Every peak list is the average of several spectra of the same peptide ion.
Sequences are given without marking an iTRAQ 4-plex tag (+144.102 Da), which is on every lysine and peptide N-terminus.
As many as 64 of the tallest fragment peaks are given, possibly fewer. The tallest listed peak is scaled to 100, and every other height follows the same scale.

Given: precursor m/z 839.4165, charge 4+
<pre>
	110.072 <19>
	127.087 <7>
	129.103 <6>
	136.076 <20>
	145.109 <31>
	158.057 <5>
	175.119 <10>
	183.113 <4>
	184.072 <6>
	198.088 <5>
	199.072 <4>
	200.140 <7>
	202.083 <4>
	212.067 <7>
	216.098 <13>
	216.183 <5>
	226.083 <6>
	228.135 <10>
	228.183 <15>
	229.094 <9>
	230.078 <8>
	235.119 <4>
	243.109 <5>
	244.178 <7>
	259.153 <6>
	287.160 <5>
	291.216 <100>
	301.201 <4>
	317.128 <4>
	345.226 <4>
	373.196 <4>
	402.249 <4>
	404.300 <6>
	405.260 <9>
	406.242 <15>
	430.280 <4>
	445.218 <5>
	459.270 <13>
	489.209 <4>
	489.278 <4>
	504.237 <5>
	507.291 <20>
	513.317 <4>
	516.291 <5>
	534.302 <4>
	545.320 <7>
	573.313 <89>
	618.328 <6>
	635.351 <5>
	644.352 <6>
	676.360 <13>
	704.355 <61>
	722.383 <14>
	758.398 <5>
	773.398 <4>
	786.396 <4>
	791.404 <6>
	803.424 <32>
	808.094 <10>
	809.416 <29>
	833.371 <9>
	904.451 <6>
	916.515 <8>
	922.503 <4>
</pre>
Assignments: 291.216 (y1+); 406.242 (y2+); 507.291 (y3+); 635.351 (y4+); 722.383 (y5+); 809.416 (y6+); 922.503 (y7+); 244.178 (b1+); 345.226 (b2+); 459.270 (b3+); 573.313 (b4+); 704.355 (b5+); 803.424 (b6+); 916.515 (b7+); 489.278 (y3-H2O+); 618.328 (y4-NH3+); 791.404 (y6-H2O+); 786.396 (b6-NH3+); 216.183 (a1+); 545.320 (a4+); 676.360 (a5+); 198.088 (internal TN-H2O); 200.140 (internal LN-CO); 216.098 (internal TN); 228.135 (internal LN); 229.094 (internal NN); 243.109 (internal QN); 402.249 (internal KE); 516.291 (internal NKE); 644.352 (internal EQNK); 145.109 (whole tag)
Ranked matches: {"VTNNMVLNTDGDEQNKEQNISSQTDK": "99%"}
Modifications: only the fixed ones
Chemical formula: C128[13C]9H228N39[15N]3O53S
Calculated monoisotopic mass: 3353.6371 Da
Order not shown by the fragments: N8-N19

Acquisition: The sample analysed here came from Plasmodium falciparum. Precursor fragmentation: HCD.